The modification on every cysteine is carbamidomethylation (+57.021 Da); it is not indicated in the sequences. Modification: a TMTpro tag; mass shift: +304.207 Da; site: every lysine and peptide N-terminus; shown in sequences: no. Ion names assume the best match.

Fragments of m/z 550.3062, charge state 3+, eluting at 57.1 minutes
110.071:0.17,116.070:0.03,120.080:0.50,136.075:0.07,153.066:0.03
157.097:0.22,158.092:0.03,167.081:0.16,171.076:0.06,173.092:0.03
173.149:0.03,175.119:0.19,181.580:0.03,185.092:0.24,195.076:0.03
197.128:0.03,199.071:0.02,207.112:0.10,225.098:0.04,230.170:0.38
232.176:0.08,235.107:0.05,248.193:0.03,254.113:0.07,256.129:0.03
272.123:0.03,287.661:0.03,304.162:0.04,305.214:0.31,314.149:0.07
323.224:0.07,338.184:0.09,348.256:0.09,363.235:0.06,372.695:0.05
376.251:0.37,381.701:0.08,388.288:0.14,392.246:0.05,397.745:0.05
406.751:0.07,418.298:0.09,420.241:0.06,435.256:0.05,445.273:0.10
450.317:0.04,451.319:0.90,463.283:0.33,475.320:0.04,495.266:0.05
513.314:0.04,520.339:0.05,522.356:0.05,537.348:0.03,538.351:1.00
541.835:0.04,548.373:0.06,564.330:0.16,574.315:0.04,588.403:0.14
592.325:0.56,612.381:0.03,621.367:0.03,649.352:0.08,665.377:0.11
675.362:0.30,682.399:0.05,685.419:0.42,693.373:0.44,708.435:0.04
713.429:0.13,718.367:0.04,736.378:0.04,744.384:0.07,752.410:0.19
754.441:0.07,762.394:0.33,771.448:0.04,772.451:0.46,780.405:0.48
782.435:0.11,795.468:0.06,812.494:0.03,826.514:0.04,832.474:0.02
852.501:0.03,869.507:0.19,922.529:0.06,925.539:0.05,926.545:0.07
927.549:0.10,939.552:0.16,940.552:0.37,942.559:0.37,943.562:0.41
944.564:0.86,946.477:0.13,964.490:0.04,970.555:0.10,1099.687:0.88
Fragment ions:
451.319	y1+ +K
538.351	y2+ +S
685.419	y3+ +F
772.451	y4+ +S
869.507	y5+ +P
435.256	y5++
376.251	b1+ +A
463.283	b2+ +S
592.325	b3+ +E
693.373	b4+ +T
780.405	b5+ +S
964.490	b7+ +PS
520.339	y2-H2O+
754.441	y4-H2O+
445.273	b2-H2O+
574.315	b3-H2O+
675.362	b4-H2O+
762.394	b5-H2O+
946.477	b7-H2O+
348.256	a1+
564.330	a3+
665.377	a4+
752.410	a5+
157.097	SP-CO internal
167.081	SP-H2O internal
185.092	SP internal
207.112	SF-CO internal
235.107	SF internal
254.113	SPS-H2O internal
272.123	SPS internal
120.080	immonium F
305.214	whole tag
Top hit: ASETSPSFSK (confidence 99%)
Chemical formula: C60[13C]14H119N13[15N]4O24
Theoretical neutral mass: 1647.8965 Da
Error: +0.2 ppm
Bonds covered: 9 of 9
Protein match: Ataxin-2 (Atxn2, O70305)
Observed mass: 1647.897 Da
Order taken from the database: none

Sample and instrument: The material is from Mus musculus. Experimental condition: material: chondrocytes; extract: total protein (unenriched); fraction: 04. The peptides come from proteins digested with trypsin. What were the spectra measured on? Orbitrap Fusion Lumos.